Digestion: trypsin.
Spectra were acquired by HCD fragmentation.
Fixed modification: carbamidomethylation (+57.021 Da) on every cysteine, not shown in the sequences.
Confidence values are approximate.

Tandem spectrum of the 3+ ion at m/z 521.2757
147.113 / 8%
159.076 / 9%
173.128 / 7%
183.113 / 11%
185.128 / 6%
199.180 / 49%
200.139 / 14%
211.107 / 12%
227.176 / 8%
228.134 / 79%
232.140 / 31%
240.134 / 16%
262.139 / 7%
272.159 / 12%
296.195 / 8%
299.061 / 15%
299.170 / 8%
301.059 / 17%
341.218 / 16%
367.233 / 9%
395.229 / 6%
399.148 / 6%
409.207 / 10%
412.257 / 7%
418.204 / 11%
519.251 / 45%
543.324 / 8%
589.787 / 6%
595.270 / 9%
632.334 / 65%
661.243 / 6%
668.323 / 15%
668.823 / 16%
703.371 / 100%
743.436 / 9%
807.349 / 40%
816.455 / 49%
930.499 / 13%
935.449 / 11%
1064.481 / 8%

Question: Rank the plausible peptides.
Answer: LISALEKPDADFDK
Estimated probability: 99%

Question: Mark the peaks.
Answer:
a2: 199.18
y7: 807.35
y12^2 M+1: 668.82
y12^2: 668.32
internal ISA: 272.16
y8: 935.45
y3: 409.21
b4-H2O: 367.23
y5: 595.27
b3-H2O: 296.20
b2: 227.18
y1: 147.11
y9: 1064.48
y2: 262.14
internal PDADFD: 661.24
internal PDAD: 399.15